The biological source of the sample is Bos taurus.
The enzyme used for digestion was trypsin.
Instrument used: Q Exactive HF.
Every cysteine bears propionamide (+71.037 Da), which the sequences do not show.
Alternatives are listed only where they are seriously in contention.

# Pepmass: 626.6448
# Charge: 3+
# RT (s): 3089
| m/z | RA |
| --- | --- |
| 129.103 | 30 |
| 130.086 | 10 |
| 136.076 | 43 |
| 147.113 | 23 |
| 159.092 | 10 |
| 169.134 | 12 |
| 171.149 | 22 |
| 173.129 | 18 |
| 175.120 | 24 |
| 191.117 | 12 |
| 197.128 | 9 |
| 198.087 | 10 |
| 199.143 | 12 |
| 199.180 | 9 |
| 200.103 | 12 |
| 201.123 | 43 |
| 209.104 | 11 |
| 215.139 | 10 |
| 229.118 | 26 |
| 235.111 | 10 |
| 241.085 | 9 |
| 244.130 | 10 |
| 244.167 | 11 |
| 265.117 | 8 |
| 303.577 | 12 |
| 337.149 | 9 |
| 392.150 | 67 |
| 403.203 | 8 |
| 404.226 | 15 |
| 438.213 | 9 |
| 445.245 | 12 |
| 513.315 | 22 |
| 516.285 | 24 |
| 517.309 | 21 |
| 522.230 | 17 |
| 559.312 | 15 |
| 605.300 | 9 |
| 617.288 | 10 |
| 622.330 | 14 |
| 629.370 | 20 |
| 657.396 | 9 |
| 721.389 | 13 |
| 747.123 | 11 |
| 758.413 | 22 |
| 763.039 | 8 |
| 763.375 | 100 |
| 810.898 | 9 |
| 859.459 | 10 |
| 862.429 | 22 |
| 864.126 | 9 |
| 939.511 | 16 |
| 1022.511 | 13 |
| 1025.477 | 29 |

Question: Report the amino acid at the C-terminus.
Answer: Arginine (R).

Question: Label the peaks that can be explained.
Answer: 136.076 -> imm. Y, 516.285 -> y4, 175.120 -> y1, 758.413 -> y6, 629.370 -> y5, 622.330 -> b6, 1022.511 -> y8, 209.104 -> b2, 859.459 -> y7, 438.213 -> b4, 605.300 -> b6-17, 403.203 -> y3

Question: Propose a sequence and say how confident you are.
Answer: AHTQALSM(+15.99)YTELLNNR
Probability correct: 99%
Also possible: none